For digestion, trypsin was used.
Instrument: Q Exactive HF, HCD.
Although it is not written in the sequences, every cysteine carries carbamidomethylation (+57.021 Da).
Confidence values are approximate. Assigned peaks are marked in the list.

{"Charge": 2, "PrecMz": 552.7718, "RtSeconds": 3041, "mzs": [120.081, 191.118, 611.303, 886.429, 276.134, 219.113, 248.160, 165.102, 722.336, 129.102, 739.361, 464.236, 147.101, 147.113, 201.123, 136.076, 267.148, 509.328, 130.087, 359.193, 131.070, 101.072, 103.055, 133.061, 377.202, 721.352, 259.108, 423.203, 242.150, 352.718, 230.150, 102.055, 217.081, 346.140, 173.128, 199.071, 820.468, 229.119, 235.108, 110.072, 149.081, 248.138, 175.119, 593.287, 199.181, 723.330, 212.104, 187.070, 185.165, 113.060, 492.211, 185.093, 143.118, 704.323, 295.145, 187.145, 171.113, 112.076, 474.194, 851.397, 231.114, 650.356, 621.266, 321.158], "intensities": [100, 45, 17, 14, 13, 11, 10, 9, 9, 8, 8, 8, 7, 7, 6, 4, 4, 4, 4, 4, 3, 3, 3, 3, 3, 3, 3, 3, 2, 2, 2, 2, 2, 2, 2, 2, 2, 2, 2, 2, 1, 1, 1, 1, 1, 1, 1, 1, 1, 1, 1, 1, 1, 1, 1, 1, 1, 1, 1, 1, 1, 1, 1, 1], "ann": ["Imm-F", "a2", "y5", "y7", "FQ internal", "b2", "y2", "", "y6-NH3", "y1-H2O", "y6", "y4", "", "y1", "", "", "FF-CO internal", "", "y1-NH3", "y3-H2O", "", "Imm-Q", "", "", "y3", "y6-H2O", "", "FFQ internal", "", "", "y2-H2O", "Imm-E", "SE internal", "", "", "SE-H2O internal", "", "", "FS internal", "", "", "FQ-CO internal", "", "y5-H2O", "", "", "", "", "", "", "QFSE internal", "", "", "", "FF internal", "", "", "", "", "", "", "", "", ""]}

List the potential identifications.
1) AFFQFSETK | 99%

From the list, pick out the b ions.
b2.

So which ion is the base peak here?
The peak at m/z 120.081 belongs to Imm-F, i.e. the immonium ion of phenylalanine.

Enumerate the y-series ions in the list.
y1, y2, y3, y4, y5, y6 and y7.